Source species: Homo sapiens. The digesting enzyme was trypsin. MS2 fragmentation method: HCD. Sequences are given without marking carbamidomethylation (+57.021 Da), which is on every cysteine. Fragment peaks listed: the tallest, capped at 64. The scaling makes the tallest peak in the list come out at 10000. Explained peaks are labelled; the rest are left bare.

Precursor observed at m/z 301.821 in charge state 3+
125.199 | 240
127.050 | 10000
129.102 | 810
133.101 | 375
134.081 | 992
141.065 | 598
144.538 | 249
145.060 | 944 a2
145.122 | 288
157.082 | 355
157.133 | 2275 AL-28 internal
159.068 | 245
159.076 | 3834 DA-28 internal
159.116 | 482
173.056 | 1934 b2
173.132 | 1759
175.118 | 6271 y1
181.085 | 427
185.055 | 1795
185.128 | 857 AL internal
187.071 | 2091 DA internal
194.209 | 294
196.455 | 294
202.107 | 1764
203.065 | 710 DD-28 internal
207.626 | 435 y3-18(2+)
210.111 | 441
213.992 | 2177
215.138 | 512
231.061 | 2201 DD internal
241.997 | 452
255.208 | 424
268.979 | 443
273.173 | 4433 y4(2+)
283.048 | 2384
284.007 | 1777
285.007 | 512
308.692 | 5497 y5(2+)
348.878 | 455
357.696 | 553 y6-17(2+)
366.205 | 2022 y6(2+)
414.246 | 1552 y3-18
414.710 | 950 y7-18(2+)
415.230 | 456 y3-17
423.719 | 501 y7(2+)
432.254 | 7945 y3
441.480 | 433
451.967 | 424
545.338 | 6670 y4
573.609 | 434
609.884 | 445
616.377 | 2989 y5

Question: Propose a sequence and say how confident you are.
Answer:
* GDDALEKR (very high, 99%)

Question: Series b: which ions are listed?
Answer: b2.

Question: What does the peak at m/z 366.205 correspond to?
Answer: m/z 366.205 = y6(2+); the last 6 residues (DALEKR), charge 2+.

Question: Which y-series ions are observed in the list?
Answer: y1, y3, y4, y5, y6 and y7.